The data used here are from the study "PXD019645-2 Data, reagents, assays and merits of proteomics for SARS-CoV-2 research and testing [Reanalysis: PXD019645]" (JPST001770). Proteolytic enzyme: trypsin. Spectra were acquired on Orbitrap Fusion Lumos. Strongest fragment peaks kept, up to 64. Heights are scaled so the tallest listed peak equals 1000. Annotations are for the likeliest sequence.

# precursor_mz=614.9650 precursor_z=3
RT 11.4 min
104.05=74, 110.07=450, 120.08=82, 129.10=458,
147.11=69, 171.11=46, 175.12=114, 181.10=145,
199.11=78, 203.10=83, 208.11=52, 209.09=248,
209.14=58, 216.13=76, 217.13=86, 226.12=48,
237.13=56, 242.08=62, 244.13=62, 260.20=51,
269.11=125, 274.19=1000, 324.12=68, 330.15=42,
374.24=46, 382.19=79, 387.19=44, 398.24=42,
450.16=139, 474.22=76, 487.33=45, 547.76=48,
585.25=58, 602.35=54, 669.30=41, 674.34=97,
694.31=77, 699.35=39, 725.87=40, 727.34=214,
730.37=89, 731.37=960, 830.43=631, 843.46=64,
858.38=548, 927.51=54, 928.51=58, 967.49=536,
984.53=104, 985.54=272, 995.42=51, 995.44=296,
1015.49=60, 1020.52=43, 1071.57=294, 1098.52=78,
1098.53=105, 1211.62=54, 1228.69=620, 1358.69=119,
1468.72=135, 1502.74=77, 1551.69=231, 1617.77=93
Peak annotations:
175.12 → y1 +R
274.19 → y2 +V
674.34 → y6
731.37 → y7 +G
830.43 → y8 +V
967.49 → y9 +H
1098.53 → y10 +M
1211.62 → y11 +L
1358.69 → y12 +F
1502.74 → y14 +GS
1617.77 → y15 +D
226.12 → b2 +QP
208.11 → b2-H2O
209.09 → b2-NH3
324.12 → b3-NH3
727.34 → b7-H2O
858.38 → b8-H2O
995.44 → b9-H2O
547.76 → b10-H2O++
669.30 → b13-H2O++
1551.69 → b15-H2O
209.14 → internal-HV-CO
237.13 → internal-HV
269.11 → internal-MH
382.19 → internal-LMH
104.05 → M immonium
110.07 → H immonium
120.08 → F immonium
Sequence: QPDGSFLMHVGGEVDVR
Certainty: very strong
Close rivals: none
Monoisotopic mass: 1841.8730 Da
Error: +0.1 ppm
Bonds covered: 11 of 16
Observed mass: 1841.873 Da
Order not shown by the fragments: Q1-P2, G4-S5, G12-D15